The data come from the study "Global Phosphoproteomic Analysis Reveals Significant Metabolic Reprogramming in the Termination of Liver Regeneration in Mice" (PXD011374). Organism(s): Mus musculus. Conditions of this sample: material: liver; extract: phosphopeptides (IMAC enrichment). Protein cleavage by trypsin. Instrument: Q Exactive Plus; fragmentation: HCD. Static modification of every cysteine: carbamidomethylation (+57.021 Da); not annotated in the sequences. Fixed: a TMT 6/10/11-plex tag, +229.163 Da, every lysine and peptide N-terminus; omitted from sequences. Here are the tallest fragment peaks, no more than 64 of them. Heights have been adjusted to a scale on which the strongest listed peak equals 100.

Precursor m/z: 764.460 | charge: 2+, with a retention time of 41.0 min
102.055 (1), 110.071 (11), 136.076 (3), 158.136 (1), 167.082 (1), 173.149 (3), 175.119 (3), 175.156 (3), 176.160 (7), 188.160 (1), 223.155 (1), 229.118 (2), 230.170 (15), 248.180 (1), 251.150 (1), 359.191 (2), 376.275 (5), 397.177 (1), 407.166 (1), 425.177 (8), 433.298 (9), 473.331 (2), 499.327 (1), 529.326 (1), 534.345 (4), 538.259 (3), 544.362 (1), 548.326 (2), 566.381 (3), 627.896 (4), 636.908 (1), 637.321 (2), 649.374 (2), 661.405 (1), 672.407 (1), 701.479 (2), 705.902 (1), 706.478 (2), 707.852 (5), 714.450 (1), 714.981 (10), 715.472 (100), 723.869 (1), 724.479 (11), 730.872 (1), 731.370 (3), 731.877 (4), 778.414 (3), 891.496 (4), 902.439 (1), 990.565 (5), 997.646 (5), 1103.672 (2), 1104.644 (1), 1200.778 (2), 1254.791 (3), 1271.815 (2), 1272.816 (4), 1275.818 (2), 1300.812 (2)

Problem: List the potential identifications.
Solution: S(+79.97)IKLDGK 98%

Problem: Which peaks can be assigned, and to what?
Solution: 715.472 is precursor-H3PO4(2+) | 230.170 is cleaved tag | 433.298 is y2 | 376.275 is y1 | 997.646 is b5-H3PO4 | 566.381 is y6(2+) | 229.118 is int(LD) | 548.326 is y3 | 661.405 is y4 | 499.327 is b5-H3PO4(2+)

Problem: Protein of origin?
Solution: Ras GTPase-activating-like protein IQGAP2 (Iqgap2, Q3UQ44), residues 1461 to 1467.

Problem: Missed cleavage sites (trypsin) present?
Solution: 1 skipped, after K3.